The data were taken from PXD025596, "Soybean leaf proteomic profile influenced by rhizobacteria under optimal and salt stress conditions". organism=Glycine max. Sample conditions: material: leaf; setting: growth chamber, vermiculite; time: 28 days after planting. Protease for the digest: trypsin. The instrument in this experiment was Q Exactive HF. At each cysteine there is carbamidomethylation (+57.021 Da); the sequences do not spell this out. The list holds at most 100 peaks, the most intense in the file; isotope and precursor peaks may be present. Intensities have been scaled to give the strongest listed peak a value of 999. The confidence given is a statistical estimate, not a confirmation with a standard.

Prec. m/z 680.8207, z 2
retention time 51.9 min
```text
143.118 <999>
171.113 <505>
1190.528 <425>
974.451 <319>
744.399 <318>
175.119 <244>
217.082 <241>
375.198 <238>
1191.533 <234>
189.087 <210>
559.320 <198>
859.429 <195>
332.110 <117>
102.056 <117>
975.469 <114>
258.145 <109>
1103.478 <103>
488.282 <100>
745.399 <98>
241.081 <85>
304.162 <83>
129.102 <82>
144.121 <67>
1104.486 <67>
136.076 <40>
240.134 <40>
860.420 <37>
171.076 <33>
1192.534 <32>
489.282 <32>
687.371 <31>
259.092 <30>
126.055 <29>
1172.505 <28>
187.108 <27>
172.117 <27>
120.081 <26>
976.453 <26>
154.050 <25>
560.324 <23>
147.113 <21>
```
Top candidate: AVSEDDGQALAER (prob. 99%)
Mods: none; Precursor error: +0.2 ppm; Backbone bonds with an ion: 11 of 12; Neutral mass: 1359.627 Da
Explained peaks:
* 175.119 = y1
* 304.162 = y2
* 375.198 = y3
* 488.282 = y4
* 559.320 = y5
* 687.371 = y6
* 744.399 = y7
* 859.429 = y8
* 974.451 = y9
* 1190.528 = y11
* 171.113 = b2
* 258.145 = b3
* 240.134 = b3-H2O
* 143.118 = a2
* 187.108 = VS internal
* 189.087 = SE-CO internal
* 217.082 = SE internal
* 332.110 = SED internal
* 102.056 = imm(E)
* 144.121 = a2+i
* 172.117 = b2+i
* 489.282 = y4+i
* 560.324 = y5+i
* 745.399 = y7+i
* 1191.533 = y11+i
* 1192.534 = y11+2i